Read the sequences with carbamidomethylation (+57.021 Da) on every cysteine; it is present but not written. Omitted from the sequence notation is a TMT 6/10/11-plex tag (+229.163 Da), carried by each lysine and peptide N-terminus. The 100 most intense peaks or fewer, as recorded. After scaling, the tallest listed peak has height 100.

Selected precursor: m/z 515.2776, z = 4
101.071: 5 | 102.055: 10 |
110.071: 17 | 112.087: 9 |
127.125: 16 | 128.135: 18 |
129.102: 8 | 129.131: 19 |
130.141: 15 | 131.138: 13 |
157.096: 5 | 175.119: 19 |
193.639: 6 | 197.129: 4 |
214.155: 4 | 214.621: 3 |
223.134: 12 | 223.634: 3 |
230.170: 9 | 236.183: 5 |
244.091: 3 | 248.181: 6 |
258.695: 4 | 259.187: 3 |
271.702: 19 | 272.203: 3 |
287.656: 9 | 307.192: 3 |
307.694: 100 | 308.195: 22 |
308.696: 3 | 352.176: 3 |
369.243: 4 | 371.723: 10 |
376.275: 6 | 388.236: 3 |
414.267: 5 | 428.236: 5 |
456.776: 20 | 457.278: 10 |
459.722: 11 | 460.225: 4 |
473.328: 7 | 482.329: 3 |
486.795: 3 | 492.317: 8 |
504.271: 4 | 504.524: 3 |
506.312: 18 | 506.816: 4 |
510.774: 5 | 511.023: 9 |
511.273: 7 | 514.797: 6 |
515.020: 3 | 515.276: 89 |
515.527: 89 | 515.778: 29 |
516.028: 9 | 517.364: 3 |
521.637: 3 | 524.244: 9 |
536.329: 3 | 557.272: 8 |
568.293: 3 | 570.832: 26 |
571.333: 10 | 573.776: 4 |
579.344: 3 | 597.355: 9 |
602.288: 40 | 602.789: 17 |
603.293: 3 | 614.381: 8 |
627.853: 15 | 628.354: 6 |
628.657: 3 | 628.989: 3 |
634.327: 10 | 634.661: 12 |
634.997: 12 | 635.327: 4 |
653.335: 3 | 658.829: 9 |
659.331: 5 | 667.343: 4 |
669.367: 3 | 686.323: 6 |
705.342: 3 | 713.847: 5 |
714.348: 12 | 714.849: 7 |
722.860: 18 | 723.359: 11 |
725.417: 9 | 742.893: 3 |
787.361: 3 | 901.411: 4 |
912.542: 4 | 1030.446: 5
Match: RLN(deam)QIGVENTEENRR
Probability: 0.99
Modified residues: deamidation on N3; Chemical formula: C81[13C]4H145N28[15N]O30; Mass error: -0.2 ppm; Matched intensity: 83%; Taxon: Gallus gallus; Precursor neutral mass: 2057.081 Da
Annotated peaks:
101.071 → imm. Q
102.055 → imm. E
112.087 → imm. R-NH3
127.125 → tag reporter
128.135 → tag reporter
129.102 → int(GV-CO)
129.131 → tag reporter
130.141 → tag reporter
131.138 → tag reporter
157.096 → int(GV)
175.119 → y1+
193.639 → b1++
214.621 → y3-NH3++
223.134 → y3++
223.634 → y3++ iso1
230.170 → cleaved tag
244.091 → int(N(deam)Q)
287.656 → y4++
307.694 → b3++
308.195 → b3++ iso1
308.696 → b3++ iso2
352.176 → y5++
371.723 → b4++
428.236 → y3-NH3+
456.776 → b6++
457.278 → b6++ iso1
459.722 → y7++
460.225 → y7++ iso1
482.329 → b2-NH3+
506.312 → b7++
506.816 → b7++ iso1
510.774 → p-H2O++++
511.023 → p-NH3++++
511.273 → p-NH3++++ iso1
515.276 → p++++
515.527 → p++++ iso1
515.778 → p++++ iso2
516.028 → p++++ iso3
524.244 → y8++
557.272 → y4-NH3+
570.832 → b8++
571.333 → b8++ iso1
573.776 → y9++
597.355 → b3-NH3+
602.288 → y10++
602.789 → y10++ iso1
603.293 → y10++ iso2
614.381 → b3+
627.853 → b9++
628.354 → b9++ iso1
628.657 → b14+++
628.989 → b14+++ iso1
658.829 → y11++
659.331 → y11++ iso1
669.367 → b10-H2O++
686.323 → y5-NH3+
713.847 → y12-H2O++
714.348 → y12-NH3++
714.849 → y12-NH3++ iso1
722.860 → y12++
723.359 → y12++ iso1
725.417 → b4-NH3+
742.893 → b11++
787.361 → y6-NH3+
901.411 → y7-NH3+
912.542 → b6+
1030.446 → y8-NH3+

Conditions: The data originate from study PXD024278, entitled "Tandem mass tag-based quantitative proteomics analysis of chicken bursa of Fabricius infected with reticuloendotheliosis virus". The sample was taken from Gallus gallus. Recorded for this sample: strain: specific-pathogen-free chicken; material: bursa of Fabricius; fraction: 8. Digest: trypsin. The measurements used Q Exactive Plus as the mass spectrometer and HCD for fragmentation.